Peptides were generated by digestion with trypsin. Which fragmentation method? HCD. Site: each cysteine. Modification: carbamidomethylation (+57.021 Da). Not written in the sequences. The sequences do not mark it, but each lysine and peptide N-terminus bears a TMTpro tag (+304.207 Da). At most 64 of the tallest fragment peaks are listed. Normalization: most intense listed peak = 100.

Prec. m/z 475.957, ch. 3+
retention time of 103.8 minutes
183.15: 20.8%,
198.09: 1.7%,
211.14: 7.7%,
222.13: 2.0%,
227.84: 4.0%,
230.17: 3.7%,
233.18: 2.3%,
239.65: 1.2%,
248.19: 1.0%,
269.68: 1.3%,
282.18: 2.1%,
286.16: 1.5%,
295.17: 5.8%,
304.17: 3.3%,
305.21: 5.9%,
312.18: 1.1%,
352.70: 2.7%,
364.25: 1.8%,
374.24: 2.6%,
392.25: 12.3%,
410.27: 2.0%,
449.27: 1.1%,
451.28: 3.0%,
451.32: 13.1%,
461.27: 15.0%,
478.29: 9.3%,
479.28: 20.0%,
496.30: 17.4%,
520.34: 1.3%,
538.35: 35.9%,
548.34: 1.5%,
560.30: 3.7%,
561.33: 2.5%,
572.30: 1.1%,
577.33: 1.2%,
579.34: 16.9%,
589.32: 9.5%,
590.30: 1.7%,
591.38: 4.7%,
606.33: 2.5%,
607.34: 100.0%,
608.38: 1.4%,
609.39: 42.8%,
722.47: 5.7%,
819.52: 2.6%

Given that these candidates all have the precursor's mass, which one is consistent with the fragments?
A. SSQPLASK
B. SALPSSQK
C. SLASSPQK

Answer A: SSQPLASK. Compare the matched b and y ions: 10 for A, 2 for B and 3 for C.

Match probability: 99%
Ions assigned: PL-CO internal 183.15, PL internal 211.14, y2²⁺ 269.68, PLA internal 282.18, intact tag 305.21, a1 364.25, b1 392.25, y5²⁺ 410.27, a2 451.28, y1 451.32, b2-H2O 461.27, b2 479.28, y2-H2O 520.34, y2 538.35, a3 579.34, b3-H2O 589.32, b3-NH3 590.30, y3-H2O 591.38, b3 607.34, y3 609.39, y4 722.47, y5 819.52